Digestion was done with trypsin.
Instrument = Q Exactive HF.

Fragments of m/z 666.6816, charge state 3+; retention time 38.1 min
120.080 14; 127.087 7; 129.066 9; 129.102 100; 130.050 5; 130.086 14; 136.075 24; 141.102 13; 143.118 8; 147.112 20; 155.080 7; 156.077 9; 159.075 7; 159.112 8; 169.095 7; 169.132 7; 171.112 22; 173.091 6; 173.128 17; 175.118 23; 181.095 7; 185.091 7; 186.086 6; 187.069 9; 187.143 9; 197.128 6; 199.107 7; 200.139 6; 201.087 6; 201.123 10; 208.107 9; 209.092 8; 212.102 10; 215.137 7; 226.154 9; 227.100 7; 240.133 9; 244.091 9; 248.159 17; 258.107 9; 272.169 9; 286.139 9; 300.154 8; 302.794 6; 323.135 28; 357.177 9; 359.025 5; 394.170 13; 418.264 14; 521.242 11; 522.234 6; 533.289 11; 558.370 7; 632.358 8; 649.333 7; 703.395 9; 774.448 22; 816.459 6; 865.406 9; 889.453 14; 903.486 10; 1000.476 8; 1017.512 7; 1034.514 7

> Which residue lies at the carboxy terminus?
K, that is, lysine.

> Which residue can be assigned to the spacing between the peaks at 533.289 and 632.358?
For a gap of 99.069, the match is valine (V), with residue mass 99.068.

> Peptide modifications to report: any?
The answer is no.

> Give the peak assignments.
147.11 (y(1)) | 248.16 (y(2)) | 418.26 (y(4)) | 533.29 (y(5)) | 632.36 (y(6)) | 703.40 (y(7)) | 889.45 (y(9)) | 1017.51 (y(10)) | 129.10 (y(1)-H2O) | 130.09 (y(1)-NH3) | 201.12 (y(4)-NH3²⁺) | 1000.48 (y(10)-NH3) | 208.11 (b(2)-H2O) | 209.09 (b(2)-NH3) | 323.14 (b(3)-NH3) | 394.17 (b(4)-NH3) | 521.24 (b(5)-H2O) | 522.23 (b(5)-NH3) | 649.33 (b(6)-H2O) | 865.41 (b(8)-NH3) | 258.11 (int. DAA) | 286.14 (int. AVD) | 357.18 (int. DAAV)

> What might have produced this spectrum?
QPNAQKQSVQDAAVDAVTK
Confidence: 99%